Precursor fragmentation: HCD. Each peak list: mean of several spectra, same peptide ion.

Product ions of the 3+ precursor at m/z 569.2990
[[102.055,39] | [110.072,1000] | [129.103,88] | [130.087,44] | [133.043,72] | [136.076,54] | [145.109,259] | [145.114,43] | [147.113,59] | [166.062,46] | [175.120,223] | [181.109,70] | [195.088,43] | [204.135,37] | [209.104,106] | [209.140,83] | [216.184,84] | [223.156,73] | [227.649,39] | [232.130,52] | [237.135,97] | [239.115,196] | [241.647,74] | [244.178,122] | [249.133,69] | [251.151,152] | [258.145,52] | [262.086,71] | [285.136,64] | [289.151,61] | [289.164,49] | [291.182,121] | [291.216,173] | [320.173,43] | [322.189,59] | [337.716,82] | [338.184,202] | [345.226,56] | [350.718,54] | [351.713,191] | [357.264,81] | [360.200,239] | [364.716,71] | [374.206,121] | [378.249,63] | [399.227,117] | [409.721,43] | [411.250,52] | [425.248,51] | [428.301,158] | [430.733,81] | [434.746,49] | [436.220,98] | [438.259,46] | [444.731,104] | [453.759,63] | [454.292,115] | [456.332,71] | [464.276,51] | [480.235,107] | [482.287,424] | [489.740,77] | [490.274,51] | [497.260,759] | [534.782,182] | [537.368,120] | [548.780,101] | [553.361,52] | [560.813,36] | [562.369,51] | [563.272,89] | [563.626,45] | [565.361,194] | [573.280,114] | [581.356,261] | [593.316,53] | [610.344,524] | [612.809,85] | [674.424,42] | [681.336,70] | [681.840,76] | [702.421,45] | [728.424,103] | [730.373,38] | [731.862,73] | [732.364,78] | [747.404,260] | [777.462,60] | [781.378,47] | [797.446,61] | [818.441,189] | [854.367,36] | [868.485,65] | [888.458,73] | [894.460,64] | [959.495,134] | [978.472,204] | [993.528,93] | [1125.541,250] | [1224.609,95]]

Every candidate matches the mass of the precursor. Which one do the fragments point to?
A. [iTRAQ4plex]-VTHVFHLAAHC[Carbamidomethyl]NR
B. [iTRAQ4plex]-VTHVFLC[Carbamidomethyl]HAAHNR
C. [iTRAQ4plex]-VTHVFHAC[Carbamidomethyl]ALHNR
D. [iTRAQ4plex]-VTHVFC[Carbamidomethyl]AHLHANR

The answer is D.

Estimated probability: 99%
Fragment ions: 110.072 is imm H; 133.043 is imm C(cam); 145.109 is whole tag; 175.120 is y1; 181.109 is int AH-28; 209.104 is int AH; 209.140 is int HV-28; 216.184 is a1; 223.156 is int HL-28; 237.135 is int HV; 239.115 is int TH; 241.647 is b3^2; 244.178 is b1; 249.133 is y4^2; 251.151 is int HL; 289.164 is y2; 291.182 is b4^2; 320.173 is int THV-18; 322.189 is int AHL; 338.184 is int THV; 345.226 is b2; 360.200 is y3; 364.716 is b5^2; 374.206 is y6^2; 409.721 is y7^2; 444.731 is b6^2; 454.292 is a3; 464.276 is b3-18; 482.287 is b3; 489.740 is y8^2; 497.260 is y4; 548.780 is b8^2; 553.361 is a4; 563.272 is y9^2; 563.626 is precursor-17^3; 581.356 is b4; 593.316 is y5-17; 610.344 is y5; 612.809 is y10^2; 681.336 is y11^2; 681.840 is y11^2+i; 728.424 is b5; 730.373 is y6-17; 731.862 is y12^2; 732.364 is y12^2+i; 747.404 is y6; 818.441 is y7; 888.458 is b6; 959.495 is b7; 978.472 is y8; 1125.541 is y9; 1224.609 is y10